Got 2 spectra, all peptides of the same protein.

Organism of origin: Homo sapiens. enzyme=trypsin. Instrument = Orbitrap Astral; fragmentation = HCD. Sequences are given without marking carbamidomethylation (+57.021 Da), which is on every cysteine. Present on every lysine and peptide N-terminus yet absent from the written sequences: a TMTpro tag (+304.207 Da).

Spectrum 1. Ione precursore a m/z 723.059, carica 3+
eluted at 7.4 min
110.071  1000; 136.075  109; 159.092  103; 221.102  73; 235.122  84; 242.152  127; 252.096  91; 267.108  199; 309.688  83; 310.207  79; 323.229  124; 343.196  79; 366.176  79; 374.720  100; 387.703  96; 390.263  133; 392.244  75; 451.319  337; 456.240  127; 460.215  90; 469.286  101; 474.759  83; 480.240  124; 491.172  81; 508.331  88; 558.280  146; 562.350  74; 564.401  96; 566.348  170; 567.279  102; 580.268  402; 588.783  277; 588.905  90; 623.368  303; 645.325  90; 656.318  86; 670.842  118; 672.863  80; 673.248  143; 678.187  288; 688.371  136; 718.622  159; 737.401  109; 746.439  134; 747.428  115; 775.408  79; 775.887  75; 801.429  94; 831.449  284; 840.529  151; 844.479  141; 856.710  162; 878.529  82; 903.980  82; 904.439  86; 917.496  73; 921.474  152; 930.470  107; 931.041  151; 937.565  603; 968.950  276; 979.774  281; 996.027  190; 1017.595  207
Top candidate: HEGFER(cit)DLAALGDK
Certainty: highly likely, 85%
Other contenders: none of these, less likely, 15%
Interpreted peaks:
- imm(H), 110.07
- ALG internal, 242.15
- y1, 451.32
- y2, 566.35
- b7-NH3++, 580.27
- b7++, 588.78
- y3, 623.37
- b8++, 645.33
- y10-NH3++, 688.37
- b4, 775.41
- b12++, 801.43
- y6, 878.53
- b5, 904.44

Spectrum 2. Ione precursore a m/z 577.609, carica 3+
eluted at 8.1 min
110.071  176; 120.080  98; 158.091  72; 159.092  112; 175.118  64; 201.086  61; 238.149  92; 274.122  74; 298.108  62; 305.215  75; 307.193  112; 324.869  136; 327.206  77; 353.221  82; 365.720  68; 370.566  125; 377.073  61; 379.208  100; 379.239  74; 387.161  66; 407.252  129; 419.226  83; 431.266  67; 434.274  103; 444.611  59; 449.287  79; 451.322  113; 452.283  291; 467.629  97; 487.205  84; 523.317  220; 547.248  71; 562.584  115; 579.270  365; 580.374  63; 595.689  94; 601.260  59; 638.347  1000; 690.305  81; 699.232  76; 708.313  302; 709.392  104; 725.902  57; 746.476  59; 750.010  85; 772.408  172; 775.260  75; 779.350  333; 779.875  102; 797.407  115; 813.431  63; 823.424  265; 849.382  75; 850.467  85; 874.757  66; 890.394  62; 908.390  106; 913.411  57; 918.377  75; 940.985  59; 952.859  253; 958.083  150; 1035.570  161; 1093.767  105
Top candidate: FADANEAESWMR
Certainty: almost certain, 99%
Interpreted peaks:
- imm(F), 120.08
- y1-NH3, 158.09
- imm(W), 159.09
- y1, 175.12
- EA internal, 201.09
- intact tag, 305.22
- b1, 452.28
- b2, 523.32
- y9++, 547.25
- y4, 579.27
- b3, 638.35
- y5-H2O, 690.31
- y5, 708.31
- b4, 709.39
- y6, 779.35
- b5, 823.42
- y7-H2O, 890.39
- y7, 908.39

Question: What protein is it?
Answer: Spectrin alpha chain, non-erythrocytic 1 (SPTAN1, Q13813).